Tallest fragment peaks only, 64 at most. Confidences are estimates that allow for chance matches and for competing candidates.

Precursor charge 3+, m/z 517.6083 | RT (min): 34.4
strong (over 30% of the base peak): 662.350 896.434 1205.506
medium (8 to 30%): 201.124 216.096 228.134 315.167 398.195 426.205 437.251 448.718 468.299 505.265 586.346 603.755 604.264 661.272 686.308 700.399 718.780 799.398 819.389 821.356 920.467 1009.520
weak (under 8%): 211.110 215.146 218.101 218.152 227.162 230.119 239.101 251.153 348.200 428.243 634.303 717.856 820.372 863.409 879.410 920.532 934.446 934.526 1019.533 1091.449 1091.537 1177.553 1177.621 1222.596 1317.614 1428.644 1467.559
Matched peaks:
686.308 → y5
799.398 → y6
896.434 → y7
448.718 → y7^2+
1009.520 → y8
505.265 → y8^2+
662.350 → y11^2+
228.134 → b2
879.410 → y7-NH3
717.856 → y12-NH3^2+
211.110 → b2-NH3
426.205 → b4-NH3
315.167 → int. TNV
348.200 → int. PIH
Peptide: VQTNVIPIHC(cam)QNK - strong
Modified residues: carbamidomethylation on C10 | Monoisotopic mass: 1549.8035 Da | Matched intensity: 43% | Bonds covered: 5 of 12

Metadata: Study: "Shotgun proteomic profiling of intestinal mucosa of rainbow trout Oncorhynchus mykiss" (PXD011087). Taxon: Oncorhynchus mykiss. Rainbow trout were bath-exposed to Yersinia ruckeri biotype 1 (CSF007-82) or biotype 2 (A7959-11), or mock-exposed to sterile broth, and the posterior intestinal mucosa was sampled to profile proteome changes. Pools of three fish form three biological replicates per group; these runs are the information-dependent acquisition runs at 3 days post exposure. Sample details: material: posterior intestinal mucosa; treatment: Yersinia ruckeri biotype 2 (A7959-11) bath exposure; time: 3 days post exposure; extract: FASP tryptic digest. The digest was prepared with trypsin. Spectra from TripleTOF 5600.